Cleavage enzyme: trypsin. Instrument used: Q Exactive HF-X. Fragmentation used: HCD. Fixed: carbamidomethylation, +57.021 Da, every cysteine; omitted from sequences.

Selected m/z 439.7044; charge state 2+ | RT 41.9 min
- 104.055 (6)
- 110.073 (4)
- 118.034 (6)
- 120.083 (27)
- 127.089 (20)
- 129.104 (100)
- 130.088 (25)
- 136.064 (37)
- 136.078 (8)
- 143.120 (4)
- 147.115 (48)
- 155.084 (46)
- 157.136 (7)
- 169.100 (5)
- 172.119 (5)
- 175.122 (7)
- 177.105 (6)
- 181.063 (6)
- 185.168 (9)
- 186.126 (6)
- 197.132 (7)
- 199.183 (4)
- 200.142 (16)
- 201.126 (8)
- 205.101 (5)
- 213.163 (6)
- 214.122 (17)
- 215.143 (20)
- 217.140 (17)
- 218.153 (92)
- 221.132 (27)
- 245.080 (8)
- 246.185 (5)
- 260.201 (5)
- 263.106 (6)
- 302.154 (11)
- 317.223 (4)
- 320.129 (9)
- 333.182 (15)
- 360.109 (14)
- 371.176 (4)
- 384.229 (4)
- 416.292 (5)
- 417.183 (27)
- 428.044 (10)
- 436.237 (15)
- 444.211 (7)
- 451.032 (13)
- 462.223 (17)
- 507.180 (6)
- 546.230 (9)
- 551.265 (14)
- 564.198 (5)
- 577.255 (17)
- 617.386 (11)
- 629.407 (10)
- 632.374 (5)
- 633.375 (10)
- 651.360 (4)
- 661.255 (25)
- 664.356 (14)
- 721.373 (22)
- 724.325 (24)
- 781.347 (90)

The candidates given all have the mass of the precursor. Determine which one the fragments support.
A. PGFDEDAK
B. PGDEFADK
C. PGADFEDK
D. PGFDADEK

Option A: PGFDEDAK. Ion types: b and y; matched: 12 for A, 6 for B, 4 for C and 8 for D.

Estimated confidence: 0.99
Interpreted peaks: 147.115 -> y1 +K | 218.153 -> y2 +A | 333.182 -> y3 +D | 462.223 -> y4 +E | 577.255 -> y5 +D | 724.325 -> y6 +F | 781.347 -> y7 +G | 155.084 -> b2 +PG | 302.154 -> b3 +F | 417.183 -> b4 +D | 546.230 -> b5 +E | 661.255 -> b6 +D | 129.104 -> y1-18 | 130.088 -> y1-17 | 200.142 -> y2-18 | 201.126 -> y2-17 | 444.211 -> y4-18 | 127.089 -> a2 | 177.105 -> int(GF-28) | 205.101 -> int(GF) | 245.080 -> int(DE) | 263.106 -> int(FD) | 320.129 -> int(GFD) | 360.109 -> int(DED) | 507.180 -> int(FDED) | 120.083 -> Imm-F